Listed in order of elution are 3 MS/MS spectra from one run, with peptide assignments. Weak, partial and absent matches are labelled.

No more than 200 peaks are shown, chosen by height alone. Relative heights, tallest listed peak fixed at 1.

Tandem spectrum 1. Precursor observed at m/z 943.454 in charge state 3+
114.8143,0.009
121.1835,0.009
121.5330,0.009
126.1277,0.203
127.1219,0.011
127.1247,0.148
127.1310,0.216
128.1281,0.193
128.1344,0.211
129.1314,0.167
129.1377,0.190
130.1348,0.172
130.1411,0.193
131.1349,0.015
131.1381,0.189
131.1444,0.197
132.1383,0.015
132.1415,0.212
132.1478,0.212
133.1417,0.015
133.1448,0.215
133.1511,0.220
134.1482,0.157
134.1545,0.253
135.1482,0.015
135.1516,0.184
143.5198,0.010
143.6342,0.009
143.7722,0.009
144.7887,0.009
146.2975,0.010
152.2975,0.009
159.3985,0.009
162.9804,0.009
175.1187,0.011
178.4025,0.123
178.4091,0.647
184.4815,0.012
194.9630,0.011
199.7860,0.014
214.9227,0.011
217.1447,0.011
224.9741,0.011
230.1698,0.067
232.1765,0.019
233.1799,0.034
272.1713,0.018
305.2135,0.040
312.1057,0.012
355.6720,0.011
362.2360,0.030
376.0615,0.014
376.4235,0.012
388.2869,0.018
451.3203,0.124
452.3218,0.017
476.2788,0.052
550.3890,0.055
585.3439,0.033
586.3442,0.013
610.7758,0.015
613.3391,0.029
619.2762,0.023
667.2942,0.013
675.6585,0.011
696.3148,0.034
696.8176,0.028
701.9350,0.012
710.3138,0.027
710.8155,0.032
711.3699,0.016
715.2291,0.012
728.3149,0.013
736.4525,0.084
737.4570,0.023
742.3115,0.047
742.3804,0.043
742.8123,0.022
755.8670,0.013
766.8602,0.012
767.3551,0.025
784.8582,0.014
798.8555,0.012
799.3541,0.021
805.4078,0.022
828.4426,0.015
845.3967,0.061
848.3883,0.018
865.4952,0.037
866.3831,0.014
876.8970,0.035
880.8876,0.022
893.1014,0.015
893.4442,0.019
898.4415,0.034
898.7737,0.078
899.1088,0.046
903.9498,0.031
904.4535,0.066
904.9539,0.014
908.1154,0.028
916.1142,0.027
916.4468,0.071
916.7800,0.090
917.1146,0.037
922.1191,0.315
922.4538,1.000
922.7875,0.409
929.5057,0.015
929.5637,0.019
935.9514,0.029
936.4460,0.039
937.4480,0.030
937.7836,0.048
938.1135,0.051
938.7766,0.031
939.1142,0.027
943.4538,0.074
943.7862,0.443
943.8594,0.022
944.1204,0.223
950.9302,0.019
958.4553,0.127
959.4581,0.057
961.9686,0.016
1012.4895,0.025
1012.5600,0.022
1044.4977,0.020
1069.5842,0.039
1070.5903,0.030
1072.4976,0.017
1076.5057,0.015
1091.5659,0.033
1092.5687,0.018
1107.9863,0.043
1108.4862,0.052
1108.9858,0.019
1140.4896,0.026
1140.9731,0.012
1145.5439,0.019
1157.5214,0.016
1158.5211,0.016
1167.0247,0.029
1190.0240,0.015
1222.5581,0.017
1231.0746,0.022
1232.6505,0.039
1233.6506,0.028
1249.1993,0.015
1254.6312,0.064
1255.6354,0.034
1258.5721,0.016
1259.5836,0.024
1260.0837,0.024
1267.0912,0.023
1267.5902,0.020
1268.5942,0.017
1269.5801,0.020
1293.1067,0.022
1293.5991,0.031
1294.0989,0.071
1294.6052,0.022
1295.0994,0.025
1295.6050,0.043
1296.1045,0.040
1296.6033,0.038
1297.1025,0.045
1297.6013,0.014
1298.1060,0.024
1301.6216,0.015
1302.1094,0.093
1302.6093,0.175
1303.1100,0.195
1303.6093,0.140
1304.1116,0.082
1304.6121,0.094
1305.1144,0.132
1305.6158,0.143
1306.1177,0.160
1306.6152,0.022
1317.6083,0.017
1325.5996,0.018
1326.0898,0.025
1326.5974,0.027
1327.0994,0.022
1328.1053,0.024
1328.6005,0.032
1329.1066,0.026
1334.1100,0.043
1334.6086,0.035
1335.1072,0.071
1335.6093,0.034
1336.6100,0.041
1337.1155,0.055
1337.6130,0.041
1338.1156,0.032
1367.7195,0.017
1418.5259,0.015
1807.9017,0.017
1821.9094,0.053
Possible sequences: none found
Observed mass: 2827.340 Da

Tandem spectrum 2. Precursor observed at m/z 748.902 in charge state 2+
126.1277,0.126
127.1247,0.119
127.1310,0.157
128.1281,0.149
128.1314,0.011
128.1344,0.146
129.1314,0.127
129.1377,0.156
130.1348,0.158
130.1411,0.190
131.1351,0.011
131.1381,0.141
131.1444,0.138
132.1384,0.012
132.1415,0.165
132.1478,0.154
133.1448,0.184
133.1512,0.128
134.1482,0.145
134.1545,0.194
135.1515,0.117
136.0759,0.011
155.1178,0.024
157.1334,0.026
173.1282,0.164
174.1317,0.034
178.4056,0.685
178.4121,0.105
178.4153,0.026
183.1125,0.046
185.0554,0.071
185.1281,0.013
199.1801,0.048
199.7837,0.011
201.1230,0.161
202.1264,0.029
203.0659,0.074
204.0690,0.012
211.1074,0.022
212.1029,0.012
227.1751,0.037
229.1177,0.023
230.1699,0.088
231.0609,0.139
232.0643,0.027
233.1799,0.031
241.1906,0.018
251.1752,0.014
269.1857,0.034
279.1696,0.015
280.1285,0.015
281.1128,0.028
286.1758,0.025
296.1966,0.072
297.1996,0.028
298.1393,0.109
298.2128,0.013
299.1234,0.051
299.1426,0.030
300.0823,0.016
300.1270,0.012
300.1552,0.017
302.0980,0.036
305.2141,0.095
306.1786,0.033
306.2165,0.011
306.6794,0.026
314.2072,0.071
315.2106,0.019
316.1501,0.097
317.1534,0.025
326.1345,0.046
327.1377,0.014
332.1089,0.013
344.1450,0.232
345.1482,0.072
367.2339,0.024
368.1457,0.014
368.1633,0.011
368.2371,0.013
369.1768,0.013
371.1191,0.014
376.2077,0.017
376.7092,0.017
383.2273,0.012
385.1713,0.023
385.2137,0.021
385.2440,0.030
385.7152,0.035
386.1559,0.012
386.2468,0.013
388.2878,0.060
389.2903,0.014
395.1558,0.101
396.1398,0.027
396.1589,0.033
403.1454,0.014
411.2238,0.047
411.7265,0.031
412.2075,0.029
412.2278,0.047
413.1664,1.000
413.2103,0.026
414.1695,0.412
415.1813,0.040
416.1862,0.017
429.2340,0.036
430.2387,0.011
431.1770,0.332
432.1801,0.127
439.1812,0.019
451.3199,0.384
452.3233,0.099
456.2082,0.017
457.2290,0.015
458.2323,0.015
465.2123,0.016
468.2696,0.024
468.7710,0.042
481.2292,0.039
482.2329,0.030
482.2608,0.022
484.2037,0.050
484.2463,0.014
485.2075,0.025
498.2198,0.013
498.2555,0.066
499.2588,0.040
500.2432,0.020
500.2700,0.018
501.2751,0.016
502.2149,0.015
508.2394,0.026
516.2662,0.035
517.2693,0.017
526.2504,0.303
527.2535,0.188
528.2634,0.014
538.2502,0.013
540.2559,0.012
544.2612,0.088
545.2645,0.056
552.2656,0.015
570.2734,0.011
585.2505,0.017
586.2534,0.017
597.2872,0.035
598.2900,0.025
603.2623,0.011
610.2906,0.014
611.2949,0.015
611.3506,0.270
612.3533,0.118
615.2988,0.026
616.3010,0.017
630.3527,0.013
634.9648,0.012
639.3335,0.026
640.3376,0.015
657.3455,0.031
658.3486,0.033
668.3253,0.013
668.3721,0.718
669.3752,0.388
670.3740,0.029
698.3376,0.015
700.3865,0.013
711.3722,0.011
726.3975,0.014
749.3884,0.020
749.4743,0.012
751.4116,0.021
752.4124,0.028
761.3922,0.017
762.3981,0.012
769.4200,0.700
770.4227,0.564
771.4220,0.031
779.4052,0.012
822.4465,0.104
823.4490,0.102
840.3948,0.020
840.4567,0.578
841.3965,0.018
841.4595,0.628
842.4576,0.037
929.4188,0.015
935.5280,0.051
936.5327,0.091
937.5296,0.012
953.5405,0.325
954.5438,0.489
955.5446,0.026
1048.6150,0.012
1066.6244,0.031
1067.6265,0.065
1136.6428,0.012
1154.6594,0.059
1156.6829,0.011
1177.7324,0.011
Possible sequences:
  DDISILATGC[Carbamidomethyl]K[TMTpro] - 0.99
Species: Homo sapiens
Observed mass: 1495.789 Da
Matched peaks: [(126.13, "reporter"), (127.12, "reporter"), (127.13, "reporter"), (128.13, "reporter"), (128.13, "reporter"), (128.13, "reporter"), (129.13, "reporter"), (129.14, "reporter"), (130.13, "reporter"), (130.14, "reporter"), (131.14, "reporter"), (131.14, "reporter"), (131.14, "reporter"), (132.14, "reporter"), (132.14, "reporter"), (132.15, "reporter"), (133.14, "reporter"), (133.15, "reporter"), (134.15, "reporter"), (134.15, "reporter"), (135.15, "reporter"), (157.13, "int. LA-CO"), (173.13, "int. IS-CO"), (174.13, "int. IS-CO M+1"), (183.11, "int. IS-H2O"), (185.13, "int. LA"), (199.18, "int. IL-CO"), (201.12, "int. IS"), (202.13, "int. IS M+1"), (203.07, "a2"), (204.07, "a2 M+1"), (227.18, "int. IL"), (229.12, "int. DI"), (231.06, "b2"), (232.06, "b2 M+1"), (286.18, "int. LAT"), (296.20, "int. ISI-H2O"), (297.20, "int. ISI-H2O M+1"), (298.21, "int. ILA"), (305.21, "whole tag"), (306.22, "whole tag M+1"), (314.21, "int. ISI"), (315.21, "int. ISI M+1"), (316.15, "a3"), (317.15, "a3 M+1"), (326.13, "b3-H2O"), (327.14, "b3-H2O M+1"), (344.15, "b3"), (345.15, "b3 M+1"), (385.24, "int. SILA"), (386.25, "int. SILA M+1"), (413.17, "b4-H2O"), (414.17, "b4-H2O M+1"), (429.23, "int. DISI"), (430.24, "int. DISI M+1"), (431.18, "b4"), (432.18, "b4 M+1"), (451.32, "y1"), (452.32, "y1 M+1"), (468.27, "y6-H2O(2+)"), (516.27, "a5"), (517.27, "a5 M+1"), (526.25, "b5-H2O"), (527.25, "b5-H2O M+1"), (544.26, "b5"), (545.26, "b5 M+1"), (611.35, "y2"), (612.35, "y2 M+1"), (639.33, "b6-H2O"), (640.34, "b6-H2O M+1"), (657.35, "b6"), (668.37, "y3"), (669.38, "y3 M+1"), (670.37, "y3 M+2"), (751.41, "y4-H2O"), (769.42, "y4"), (770.42, "y4 M+1"), (771.42, "y4 M+2"), (822.45, "y5-H2O"), (823.45, "y5-H2O M+1"), (840.46, "y5"), (935.53, "y6-H2O"), (953.54, "y6"), (1048.62, "y7-H2O"), (1066.62, "y7")]

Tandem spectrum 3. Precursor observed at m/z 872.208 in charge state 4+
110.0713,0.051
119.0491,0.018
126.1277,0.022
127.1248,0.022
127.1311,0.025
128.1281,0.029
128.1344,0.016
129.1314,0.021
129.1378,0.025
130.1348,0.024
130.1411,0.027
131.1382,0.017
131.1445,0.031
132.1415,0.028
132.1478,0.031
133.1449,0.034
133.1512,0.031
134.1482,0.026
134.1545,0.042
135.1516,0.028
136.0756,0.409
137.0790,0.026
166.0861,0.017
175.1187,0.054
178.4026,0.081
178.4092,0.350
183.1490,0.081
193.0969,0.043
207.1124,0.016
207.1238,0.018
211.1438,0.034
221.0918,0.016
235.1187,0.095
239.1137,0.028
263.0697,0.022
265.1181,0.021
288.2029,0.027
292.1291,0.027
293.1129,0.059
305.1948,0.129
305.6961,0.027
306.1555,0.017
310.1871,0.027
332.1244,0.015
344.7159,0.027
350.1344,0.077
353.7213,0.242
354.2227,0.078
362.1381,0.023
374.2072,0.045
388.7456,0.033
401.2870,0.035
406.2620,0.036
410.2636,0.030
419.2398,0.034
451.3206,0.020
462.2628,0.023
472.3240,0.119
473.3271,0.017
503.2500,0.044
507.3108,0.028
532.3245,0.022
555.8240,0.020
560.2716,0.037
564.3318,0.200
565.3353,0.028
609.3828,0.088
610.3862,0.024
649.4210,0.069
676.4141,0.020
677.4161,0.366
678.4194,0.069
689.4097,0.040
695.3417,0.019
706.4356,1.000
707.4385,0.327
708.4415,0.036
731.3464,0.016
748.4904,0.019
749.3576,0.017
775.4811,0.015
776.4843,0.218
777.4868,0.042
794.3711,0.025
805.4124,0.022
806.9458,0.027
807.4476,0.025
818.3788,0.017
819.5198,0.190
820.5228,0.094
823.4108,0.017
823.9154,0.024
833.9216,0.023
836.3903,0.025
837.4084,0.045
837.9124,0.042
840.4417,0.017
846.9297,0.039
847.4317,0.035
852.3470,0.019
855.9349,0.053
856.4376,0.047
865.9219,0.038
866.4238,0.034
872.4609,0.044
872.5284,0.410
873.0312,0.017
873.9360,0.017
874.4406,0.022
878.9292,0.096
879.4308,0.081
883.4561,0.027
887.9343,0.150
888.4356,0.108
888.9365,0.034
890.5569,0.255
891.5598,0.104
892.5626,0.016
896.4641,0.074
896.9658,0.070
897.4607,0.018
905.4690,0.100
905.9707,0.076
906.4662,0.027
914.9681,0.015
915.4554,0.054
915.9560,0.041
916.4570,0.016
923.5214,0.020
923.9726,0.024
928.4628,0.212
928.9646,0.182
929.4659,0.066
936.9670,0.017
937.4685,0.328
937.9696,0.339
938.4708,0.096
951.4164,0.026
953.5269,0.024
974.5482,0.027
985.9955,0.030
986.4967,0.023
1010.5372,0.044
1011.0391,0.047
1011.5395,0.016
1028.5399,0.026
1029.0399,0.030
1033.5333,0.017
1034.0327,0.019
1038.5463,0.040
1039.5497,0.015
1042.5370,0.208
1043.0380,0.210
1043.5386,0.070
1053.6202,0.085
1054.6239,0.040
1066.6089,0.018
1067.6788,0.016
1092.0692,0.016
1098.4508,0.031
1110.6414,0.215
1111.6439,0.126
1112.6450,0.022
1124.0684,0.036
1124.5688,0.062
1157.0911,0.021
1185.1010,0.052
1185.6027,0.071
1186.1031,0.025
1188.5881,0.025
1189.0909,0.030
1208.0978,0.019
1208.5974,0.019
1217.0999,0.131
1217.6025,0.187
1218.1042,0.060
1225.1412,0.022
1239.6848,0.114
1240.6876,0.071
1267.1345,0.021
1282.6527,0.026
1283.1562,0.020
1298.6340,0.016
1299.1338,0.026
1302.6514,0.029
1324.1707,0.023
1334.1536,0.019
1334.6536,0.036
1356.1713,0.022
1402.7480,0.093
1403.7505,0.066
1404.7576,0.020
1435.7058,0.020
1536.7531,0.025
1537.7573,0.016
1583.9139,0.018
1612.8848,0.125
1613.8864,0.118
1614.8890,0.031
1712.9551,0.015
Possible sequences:
  [TMTpro]-TTGIVM[Oxidation]DS[Dehydrated]GDGVTHTVPIYEGYALPHAILR - 0.30
  [TMTpro]-TTGIVM[Oxidation]DSGD[Dehydrated]GVTHTVPIYEGYALPHAILR - 0.30
  [TMTpro]-TTGIVM[Oxidation]DSGDGVT[Dehydrated]HTVPIYEGYALPHAILR - 0.20
  other - 0.20
Observed mass: 3484.803 Da
Matched peaks, taking the likeliest candidate: [(110.07, "immonium H"), (126.13, "reporter"), (127.12, "reporter"), (127.13, "reporter"), (128.13, "reporter"), (128.13, "reporter"), (129.13, "reporter"), (129.14, "reporter"), (130.13, "reporter"), (130.14, "reporter"), (131.14, "reporter"), (131.14, "reporter"), (132.14, "reporter"), (132.15, "reporter"), (133.14, "reporter"), (133.15, "reporter"), (134.15, "reporter"), (134.15, "reporter"), (135.15, "reporter"), (136.08, "immonium Y"), (137.08, "immonium Y M+1"), (175.12, "y1"), (183.15, "int. PI-CO"), (193.10, "int. GY-CO"), (207.12, "int. PH-CO"), (211.14, "int. PI"), (221.09, "int. GY"), (235.12, "int. PH"), (239.11, "int. TH"), (263.07, "int. M[Oxidation]D"), (265.12, "int. YE-CO"), (288.20, "y2"), (292.13, "int. GYA"), (293.11, "int. YE"), (305.19, "y5(2+)"), (305.70, "y5(2+) M+1"), (306.16, "int. PHA"), (332.12, "int. YEG-H2O"), (350.13, "int. YEG"), (353.72, "y6(2+)"), (354.22, "y6(2+) M+1"), (362.14, "int. VM[Oxidation]D"), (374.21, "int. PIY"), (401.29, "y3"), (406.26, "b1"), (410.26, "y7(2+)"), (419.24, "int. ALPH"), (472.32, "y4"), (473.33, "y4 M+1"), (503.25, "int. PIYE"), (507.31, "b2"), (532.32, "int. PHAIL"), (555.82, "y10(2+)"), (560.27, "int. PIYEG"), (564.33, "b3"), (565.34, "b3 M+1"), (609.38, "y5"), (610.39, "y5 M+1"), (649.42, "a4"), (677.42, "b4"), (678.42, "b4 M+1"), (689.41, "y6-NH3"), (706.44, "y6"), (707.44, "y6 M+1"), (708.44, "y6 M+2"), (748.49, "a5"), (776.48, "b5"), (777.49, "b5 M+1"), (806.95, "y14(2+)"), (807.45, "y14(2+) M+1"), (819.52, "y7"), (820.52, "y7 M+1"), (837.41, "b14(2+)"), (837.91, "b14(2+) M+1"), (878.93, "b15-H2O(2+)"), (879.43, "b15-H2O(2+) M+1"), (887.93, "b15(2+)"), (888.44, "b15(2+) M+1"), (888.94, "b15(2+) M+2"), (890.56, "y8"), (891.56, "y8 M+1"), (892.56, "y8 M+2"), (923.52, "b6"), (928.46, "b16-H2O(2+)"), (928.96, "b16-H2O(2+) M+1"), (929.47, "b16-H2O(2+) M+2"), (937.47, "b16(2+)"), (937.97, "b16(2+) M+1"), (938.47, "b16(2+) M+2"), (974.55, "b7-CH4SO"), (986.00, "b17(2+)"), (986.50, "b17(2+) M+1"), (1033.53, "b18-H2O(2+)"), (1034.03, "b18-H2O(2+) M+1"), (1038.55, "b7"), (1039.55, "b7 M+1"), (1042.54, "b18(2+)"), (1043.04, "b18(2+) M+1"), (1043.54, "b18(2+) M+2"), (1053.62, "y9"), (1054.62, "y9 M+1"), (1110.64, "y10"), (1111.64, "y10 M+1"), (1112.65, "y10 M+2"), (1124.07, "b19(2+)"), (1124.57, "b19(2+) M+1"), (1188.59, "b20(2+)"), (1189.09, "b20(2+) M+1"), (1208.10, "b21-H2O(2+)"), (1208.60, "b21-H2O(2+) M+1"), (1217.10, "b21(2+)"), (1217.60, "b21(2+) M+1"), (1218.10, "b21(2+) M+2"), (1239.68, "y11"), (1240.69, "y11 M+1"), (1298.63, "b22(2+)"), (1299.13, "b22(2+) M+1"), (1334.15, "b23(2+)"), (1334.65, "b23(2+) M+1"), (1402.75, "y12"), (1403.75, "y12 M+1"), (1404.76, "y12 M+2"), (1435.71, "b12"), (1536.75, "b13"), (1537.76, "b13 M+1"), (1612.88, "y14"), (1613.89, "y14 M+1"), (1614.89, "y14 M+2")]

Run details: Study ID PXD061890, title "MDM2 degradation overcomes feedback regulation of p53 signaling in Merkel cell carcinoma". In terms of species, the sample is from Homo sapiens. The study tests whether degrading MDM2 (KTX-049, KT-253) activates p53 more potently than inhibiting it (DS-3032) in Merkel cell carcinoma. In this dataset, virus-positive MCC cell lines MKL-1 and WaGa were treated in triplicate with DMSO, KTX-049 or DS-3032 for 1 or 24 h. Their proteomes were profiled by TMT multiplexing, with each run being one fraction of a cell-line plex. Proteins were cut into peptides with trypsin. Acquisition details: instrument Orbitrap Fusion Lumos, fragmentation HCD.